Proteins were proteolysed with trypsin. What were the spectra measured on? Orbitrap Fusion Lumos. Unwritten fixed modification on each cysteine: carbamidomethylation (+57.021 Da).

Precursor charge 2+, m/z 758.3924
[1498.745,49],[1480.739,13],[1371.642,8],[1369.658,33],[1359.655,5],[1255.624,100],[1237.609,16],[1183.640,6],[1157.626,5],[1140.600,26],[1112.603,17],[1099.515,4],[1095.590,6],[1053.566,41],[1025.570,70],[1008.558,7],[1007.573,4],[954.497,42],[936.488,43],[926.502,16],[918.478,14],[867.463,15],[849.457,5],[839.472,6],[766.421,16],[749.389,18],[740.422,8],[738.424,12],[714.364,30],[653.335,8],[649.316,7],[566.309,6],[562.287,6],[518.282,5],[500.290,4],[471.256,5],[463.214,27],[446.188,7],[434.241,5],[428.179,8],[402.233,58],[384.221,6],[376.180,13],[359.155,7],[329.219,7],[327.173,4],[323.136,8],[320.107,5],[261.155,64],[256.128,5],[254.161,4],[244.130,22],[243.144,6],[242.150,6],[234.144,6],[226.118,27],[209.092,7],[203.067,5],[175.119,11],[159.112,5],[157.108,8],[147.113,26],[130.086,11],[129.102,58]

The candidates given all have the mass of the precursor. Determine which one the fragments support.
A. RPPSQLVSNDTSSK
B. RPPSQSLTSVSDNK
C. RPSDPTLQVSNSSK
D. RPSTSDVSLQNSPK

Which one? B, RPPSQSLTSVSDNK.

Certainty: 99%
Ion assignments: {"y1": 147.113, "y2": 261.155, "y3": 376.180, "y4": 463.214, "y5": 562.287, "y6": 649.316, "y13": 1359.655, "b2": 254.161, "b5": 566.309, "b6": 653.335, "b7": 766.421, "b8": 867.463, "b8++": 434.241, "b9": 954.497, "b10": 1053.566, "b11": 1140.600, "b12": 1255.624, "b13": 1369.658, "y1-H2O": 129.102, "y1-NH3": 130.086, "y2-H2O": 243.144, "y2-NH3": 244.130, "y3-NH3": 359.155, "y4-NH3": 446.188, "b8-H2O": 849.457, "b9-H2O": 936.488, "b10-H2O++": 518.282, "b12-H2O": 1237.609, "a7": 738.424, "a8": 839.472, "a9": 926.502, "a10": 1025.570, "a11": 1112.603, "parent-H2O++": 749.389, "internal-SD": 203.067}